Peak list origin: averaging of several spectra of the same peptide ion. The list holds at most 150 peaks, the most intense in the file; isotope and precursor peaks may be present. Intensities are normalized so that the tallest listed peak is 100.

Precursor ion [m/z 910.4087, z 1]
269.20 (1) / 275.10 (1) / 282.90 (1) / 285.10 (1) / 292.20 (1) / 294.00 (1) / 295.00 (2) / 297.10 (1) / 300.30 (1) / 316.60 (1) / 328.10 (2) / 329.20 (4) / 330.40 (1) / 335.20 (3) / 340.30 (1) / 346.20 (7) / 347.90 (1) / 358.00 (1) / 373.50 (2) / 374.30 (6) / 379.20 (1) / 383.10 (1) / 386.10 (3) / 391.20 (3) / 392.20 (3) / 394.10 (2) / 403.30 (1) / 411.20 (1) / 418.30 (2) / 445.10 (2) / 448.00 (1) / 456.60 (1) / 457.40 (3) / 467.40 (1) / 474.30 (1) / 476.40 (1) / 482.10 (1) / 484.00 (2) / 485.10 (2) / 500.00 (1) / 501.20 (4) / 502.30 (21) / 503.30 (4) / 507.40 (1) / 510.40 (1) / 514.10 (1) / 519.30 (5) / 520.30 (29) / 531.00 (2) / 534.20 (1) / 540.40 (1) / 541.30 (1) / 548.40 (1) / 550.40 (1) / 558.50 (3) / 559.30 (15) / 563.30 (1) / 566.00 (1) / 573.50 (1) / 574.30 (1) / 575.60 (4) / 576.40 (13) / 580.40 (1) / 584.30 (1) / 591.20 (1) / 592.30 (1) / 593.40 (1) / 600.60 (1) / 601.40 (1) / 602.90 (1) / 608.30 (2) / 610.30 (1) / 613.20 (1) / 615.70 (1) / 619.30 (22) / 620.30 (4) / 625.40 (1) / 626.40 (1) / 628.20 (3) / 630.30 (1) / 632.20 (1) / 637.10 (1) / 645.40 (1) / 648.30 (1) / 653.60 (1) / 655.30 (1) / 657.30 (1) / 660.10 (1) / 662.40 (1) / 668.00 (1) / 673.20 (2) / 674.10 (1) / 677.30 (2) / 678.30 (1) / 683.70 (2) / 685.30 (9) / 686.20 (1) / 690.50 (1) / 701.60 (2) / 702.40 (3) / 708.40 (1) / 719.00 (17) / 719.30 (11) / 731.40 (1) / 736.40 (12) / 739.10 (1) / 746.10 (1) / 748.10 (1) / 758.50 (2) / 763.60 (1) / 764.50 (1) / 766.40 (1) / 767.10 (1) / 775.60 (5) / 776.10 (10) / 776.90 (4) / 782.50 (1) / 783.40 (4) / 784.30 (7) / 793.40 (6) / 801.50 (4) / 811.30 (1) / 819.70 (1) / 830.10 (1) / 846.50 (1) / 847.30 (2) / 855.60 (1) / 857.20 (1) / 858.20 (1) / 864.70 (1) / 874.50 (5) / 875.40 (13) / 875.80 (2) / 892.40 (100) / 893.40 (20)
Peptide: QYVQGC(cam)GV
Conf.: 0.99
Could also be: n/a
PTMs: carbamidomethylation on C6
Elemental formula: C38H59N11O13S
Bond coverage: 4 of 7
Organism: Homo sapiens
Residues whose order the peaks leave open: Q1-Y2, Q4-G5, G7-V8
Peak identities:
- 892.40: prec-H2O
- 520.30: y5
- 619.30: y6
- 502.30: y5-H2O or b4-NH3
- 576.40: b5
- 736.40: b6
- 620.30: y6 isotope

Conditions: Sampled organism(s): Homo sapiens. Which fragmentation method? CID. Low-resolution MS/MS; allow 0.5 m/z on fragment masses.